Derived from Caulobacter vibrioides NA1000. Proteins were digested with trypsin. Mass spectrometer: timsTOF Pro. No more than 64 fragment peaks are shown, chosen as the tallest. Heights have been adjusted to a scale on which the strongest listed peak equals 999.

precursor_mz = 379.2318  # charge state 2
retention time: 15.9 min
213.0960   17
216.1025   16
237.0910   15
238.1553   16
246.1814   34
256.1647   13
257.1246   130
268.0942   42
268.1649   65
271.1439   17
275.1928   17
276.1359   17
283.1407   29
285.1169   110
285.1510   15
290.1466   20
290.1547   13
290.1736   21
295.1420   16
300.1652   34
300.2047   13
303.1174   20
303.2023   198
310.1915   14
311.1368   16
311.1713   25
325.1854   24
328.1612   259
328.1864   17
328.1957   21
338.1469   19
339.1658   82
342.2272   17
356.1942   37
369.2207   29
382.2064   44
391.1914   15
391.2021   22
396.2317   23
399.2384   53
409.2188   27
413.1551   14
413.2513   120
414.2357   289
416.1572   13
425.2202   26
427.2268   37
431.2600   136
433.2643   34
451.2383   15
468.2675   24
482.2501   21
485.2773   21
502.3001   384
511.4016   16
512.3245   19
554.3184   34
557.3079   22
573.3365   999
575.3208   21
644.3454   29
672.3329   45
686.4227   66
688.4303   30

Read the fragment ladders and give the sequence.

Precursor: m/z 379.2318; charge: 2+; neutral mass: 756.449 Da.

y ladder from the C-terminus, baseline water + proton = 19.018:
y2 246.1814: +227.1636 = a gap that could be K + V
y3 303.2023: +57.0209 = G
y4 431.2600: +128.0577 = Q
y5 502.3001: +71.0401 = A
y6 573.3365: +71.0364 = A
y7 686.4227: +113.0862 = L/I
From the end of the y ladder to the whole peptide (MH+): 71.03 = A

Putting the steps together: ALAAQG{227.1636}. This is not a full sequence. Any L could be I.

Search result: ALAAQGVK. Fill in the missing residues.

227.1636 = VK (calculated 227.163)
Calculated mass 756.449 Da; observed 756.449 Da.

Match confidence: very strong
Marked peaks: b3-18 at 238.1553, y2 at 246.1814, b3 at 256.1647, internal AQG at 257.1246, y3 at 303.2023, internal AAQG at 328.1612, internal AQGV at 356.1942, y4-18 at 413.2513, y4-17 at 414.2357, y4 at 431.2600, y5-17 at 485.2773, y5 at 502.3001, y6 at 573.3365, y7 at 686.4227